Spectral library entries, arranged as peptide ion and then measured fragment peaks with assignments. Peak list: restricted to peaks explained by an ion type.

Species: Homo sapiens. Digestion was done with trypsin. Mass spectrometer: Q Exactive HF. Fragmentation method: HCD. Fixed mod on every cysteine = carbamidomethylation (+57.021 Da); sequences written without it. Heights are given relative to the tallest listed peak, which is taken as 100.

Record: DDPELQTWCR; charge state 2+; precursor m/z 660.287
BEGIN PEAKS
102.056 29 (immonium E)
175.119 100 (y(1))
622.280 60 (y(4))
750.350 96 (y(5))
863.427 59 (y(6))
1089.519 38 (y(8))
END PEAKS
Assignment confidence: confident

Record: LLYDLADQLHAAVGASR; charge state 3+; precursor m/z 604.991
BEGIN PEAKS
136.076 63 (immonium Y)
175.119 14 (y(1))
199.181 100 (a(2))
201.122 9 (internal-DL-CO)
227.176 42 (b(2))
229.119 10 (internal-DL)
279.097 10 (internal-YD)
300.153 10 (internal-DLA)
390.204 12 (y(4))
392.182 12 (internal-LYD)
560.318 14 (y(6))
631.352 39 (y(7))
768.409 90 (y(8))
793.905 16 (y(15)²⁺)
881.490 18 (y(9))
1009.553 13 (y(10))
END PEAKS
Assignment confidence: confident

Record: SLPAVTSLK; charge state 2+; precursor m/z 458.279
BEGIN PEAKS
70.066 51 (immonium P)
72.081 18 (immonium V)
84.081 11 (immonium K-NH3)
86.097 100 (immonium L/I)
129.103 19 (y(1)-H2O)
130.087 13 (y(1)-NH3)
141.103 8 (internal-PA-CO)
147.113 28 (y(1))
169.098 12 (internal-PA)
173.129 57 (a(2))
201.124 11 (b(2))
260.198 13 (y(2))
268.166 6 (internal-PAV)
358.222 46 (y(7)²⁺)
448.278 7 (y(4))
547.347 11 (y(5))
618.383 10 (y(6))
715.437 16 (y(7))
END PEAKS
Assignment confidence: confident

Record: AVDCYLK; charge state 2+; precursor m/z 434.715
BEGIN PEAKS
72.082 79 (immonium V)
84.082 19 (immonium K-NH3)
86.097 54 (immonium L/I)
129.103 26 (y(1)-H2O)
130.087 14 (y(1)-NH3)
136.076 20 (immonium Y)
143.118 100 (a(2))
147.114 20 (y(1))
171.113 14 (b(2))
260.198 13 (y(2))
276.065 15 (internal-DC)
423.262 5 (y(3))
439.129 11 (internal-DCY)
583.293 6 (y(4))
698.318 11 (y(5))
END PEAKS
Assignment confidence: confident